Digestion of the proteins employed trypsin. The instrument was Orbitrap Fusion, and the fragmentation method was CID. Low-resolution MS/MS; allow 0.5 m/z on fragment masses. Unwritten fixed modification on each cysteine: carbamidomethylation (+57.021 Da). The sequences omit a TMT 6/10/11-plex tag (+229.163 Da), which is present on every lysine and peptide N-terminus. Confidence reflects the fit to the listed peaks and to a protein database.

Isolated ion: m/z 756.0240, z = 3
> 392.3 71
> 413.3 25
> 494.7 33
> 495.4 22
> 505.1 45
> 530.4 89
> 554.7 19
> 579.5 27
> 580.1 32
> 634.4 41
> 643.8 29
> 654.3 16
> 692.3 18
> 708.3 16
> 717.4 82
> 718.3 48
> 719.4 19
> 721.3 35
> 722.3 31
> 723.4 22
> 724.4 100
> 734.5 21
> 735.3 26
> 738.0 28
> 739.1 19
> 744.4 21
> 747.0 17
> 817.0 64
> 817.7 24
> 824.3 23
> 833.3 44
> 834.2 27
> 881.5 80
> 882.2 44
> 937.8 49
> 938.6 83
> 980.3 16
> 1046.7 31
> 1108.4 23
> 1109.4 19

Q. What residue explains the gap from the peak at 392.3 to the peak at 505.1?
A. The gap equals 112.8 and corresponds to leucine or isoleucine (L/I), which has a residue mass of 113.1.

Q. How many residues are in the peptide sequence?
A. A total of 17 residues.

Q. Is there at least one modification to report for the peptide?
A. Yes, modified as follows: oxidation on M10.

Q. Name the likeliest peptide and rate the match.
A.
1) HENTNYAVQM(ox)AQELGCR - 0.99

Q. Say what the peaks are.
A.
m/z 392.3: y3
m/z 413.3: b5++
m/z 494.7: b6++
m/z 505.1: y4
m/z 530.4: b7++
m/z 554.7: y9++
m/z 580.1: b8++
m/z 634.4: y5
m/z 643.8: b9++
m/z 708.3: b10-H2O++
m/z 717.4: b10++
m/z 721.3: y12++
m/z 817.0: b12++
m/z 833.3: y7
m/z 834.2: y7 isotope
m/z 881.5: b13++
m/z 937.8: b14++
m/z 980.3: y8
m/z 1046.7: b16++
m/z 1108.4: y9
m/z 1109.4: y9 isotope

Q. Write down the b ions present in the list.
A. b5, b6, b7, b8, b9, b10, b12, b13, b14 and b16.

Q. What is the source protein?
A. Actin binding protein (PAPYR_5280, A0ABQ8UHQ0), residues 359 to 375.

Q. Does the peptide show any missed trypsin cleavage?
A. Missed sites: 0.